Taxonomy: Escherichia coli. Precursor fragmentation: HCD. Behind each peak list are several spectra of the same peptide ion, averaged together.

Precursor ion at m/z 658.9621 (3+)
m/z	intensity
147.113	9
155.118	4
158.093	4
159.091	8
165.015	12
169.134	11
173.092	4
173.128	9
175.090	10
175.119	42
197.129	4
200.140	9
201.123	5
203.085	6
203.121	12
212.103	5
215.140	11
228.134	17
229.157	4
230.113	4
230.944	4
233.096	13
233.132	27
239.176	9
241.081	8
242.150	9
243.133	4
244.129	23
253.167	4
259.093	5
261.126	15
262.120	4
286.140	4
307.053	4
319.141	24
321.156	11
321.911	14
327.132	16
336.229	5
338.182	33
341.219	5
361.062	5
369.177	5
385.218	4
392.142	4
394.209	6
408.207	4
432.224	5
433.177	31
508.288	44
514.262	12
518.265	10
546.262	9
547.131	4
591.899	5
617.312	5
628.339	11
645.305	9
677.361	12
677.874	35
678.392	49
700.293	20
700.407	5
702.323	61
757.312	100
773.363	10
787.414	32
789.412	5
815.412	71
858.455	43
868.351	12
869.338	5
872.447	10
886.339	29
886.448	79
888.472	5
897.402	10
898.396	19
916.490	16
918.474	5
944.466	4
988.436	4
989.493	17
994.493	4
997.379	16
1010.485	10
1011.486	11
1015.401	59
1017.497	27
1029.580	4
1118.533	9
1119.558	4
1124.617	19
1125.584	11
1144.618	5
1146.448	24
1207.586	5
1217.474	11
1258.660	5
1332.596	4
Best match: IRDEMGLAMEEGC(+31.99)GIYR [high, 99%]
PTMs: dioxidation on C13; Molecular formula: C80H131N23O29S3; Bonds covered: 11 of 16
Fragment matches: y1 +R = 175.119; y2 +Y = 338.182; y4 +GI = 508.288; b3 +IRD = 385.218; b4 +E = 514.262; b5 +M = 645.305; b6 +G = 702.323; b7 +L = 815.412; b7++ = 408.207; b8 +A = 886.448; b9 +M = 1017.497; b12 +EEG = 1332.596; y1-NH3 = 158.093; y2-NH3 = 321.156; b2-NH3 = 253.167; a5 = 617.312; a7 = 787.414; a8 = 858.455; a9 = 989.493; GLA internal = 242.150